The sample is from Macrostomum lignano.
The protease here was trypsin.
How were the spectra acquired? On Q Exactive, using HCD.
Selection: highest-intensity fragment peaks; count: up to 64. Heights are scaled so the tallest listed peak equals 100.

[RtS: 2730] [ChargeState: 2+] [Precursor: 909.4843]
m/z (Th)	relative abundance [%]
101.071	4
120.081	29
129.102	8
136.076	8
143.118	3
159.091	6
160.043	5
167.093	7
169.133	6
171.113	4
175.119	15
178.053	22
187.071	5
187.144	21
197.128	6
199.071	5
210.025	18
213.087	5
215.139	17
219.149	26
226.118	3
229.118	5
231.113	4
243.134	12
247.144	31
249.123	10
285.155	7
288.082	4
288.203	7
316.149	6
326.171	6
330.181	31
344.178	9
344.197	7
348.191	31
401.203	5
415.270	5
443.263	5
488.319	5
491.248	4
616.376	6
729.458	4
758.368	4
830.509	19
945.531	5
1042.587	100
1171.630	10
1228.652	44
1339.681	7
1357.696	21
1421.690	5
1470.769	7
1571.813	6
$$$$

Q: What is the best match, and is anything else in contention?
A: VFTLEGEPDTLQSILR
Match probability: 99%
Alternative assignments: nothing close

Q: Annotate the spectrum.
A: 1042.587 -> y9 | 1228.652 -> y11 | 348.191 -> b3 | 247.144 -> b2 | 330.181 -> b3-H2O | 120.081 -> imm. F | 219.149 -> a2 | 187.144 -> int TL-CO | 1357.696 -> y12 | 830.509 -> y7 | 215.139 -> int TL | 175.119 -> y1 | 243.134 -> int LE | 249.123 -> int FT | 1171.630 -> y10 | 344.178 -> int TLE | 1470.769 -> y13 | 288.203 -> y2 | 1339.681 -> y12-H2O | 1571.813 -> y14 | 197.128 -> int TL-H2O | 326.171 -> int TLE-H2O | 616.376 -> y5 | 488.319 -> y4 | 187.071 -> int EG | 213.087 -> int PD | 443.263 -> b4-H2O | 945.531 -> y8 | 401.203 -> int TLEG | 729.458 -> y6 | 758.368 -> b7-H2O | 231.113 -> int FT-H2O | 101.071 -> imm. Q | 491.248 -> int FTLE

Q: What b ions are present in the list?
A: b2 and b3.

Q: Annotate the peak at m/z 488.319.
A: The m/z 488.319 peak is y4, meaning the last 4 residues (SILR), charge 1+.

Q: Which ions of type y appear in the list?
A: y1, y2, y4, y5, y6, y7, y8, y9, y10, y11, y12, y13 and y14.